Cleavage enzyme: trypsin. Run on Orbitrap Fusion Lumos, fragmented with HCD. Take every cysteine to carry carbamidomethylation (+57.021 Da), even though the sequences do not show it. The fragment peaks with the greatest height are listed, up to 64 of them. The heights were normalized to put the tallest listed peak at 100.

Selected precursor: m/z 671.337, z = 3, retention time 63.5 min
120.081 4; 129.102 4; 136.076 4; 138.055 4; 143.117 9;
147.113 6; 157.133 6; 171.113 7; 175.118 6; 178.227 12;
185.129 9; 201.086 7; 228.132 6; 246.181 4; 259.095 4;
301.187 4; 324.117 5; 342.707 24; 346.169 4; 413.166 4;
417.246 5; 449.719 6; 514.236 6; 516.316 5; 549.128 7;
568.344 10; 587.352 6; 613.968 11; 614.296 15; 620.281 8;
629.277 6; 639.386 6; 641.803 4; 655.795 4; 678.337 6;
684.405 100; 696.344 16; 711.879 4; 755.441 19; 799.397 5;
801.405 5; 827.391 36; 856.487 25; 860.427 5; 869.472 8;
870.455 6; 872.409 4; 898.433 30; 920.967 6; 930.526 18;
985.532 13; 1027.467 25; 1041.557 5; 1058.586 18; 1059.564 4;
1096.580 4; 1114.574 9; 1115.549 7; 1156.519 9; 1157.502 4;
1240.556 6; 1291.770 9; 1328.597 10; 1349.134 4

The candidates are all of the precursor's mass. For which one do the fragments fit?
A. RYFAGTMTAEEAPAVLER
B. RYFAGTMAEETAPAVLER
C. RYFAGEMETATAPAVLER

The answer is B, RYFAGTMAEETAPAVLER. Number of matched b and y ions: 11 for A, 19 for B and 11 for C.

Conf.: firm
Fragment assignments:
120.08	immonium F
136.08	immonium Y
143.12	int. AV-CO
171.11	int. AV
175.12	y1
201.09	int. AE
259.10	int. EE
342.71	y6++
417.25	y3
449.72	b8++
514.24	b9++
516.32	y4
587.35	y5
620.28	b11-H2O++
629.28	b11++
655.80	b12-H2O++
678.34	b6-H2O
684.41	y6
696.34	b6
755.44	y7
799.40	a7
827.39	b7
856.49	y8
898.43	b8
985.53	y9
1027.47	b9
1096.58	y10-H2O
1114.57	y10
1156.52	b10
1328.60	b12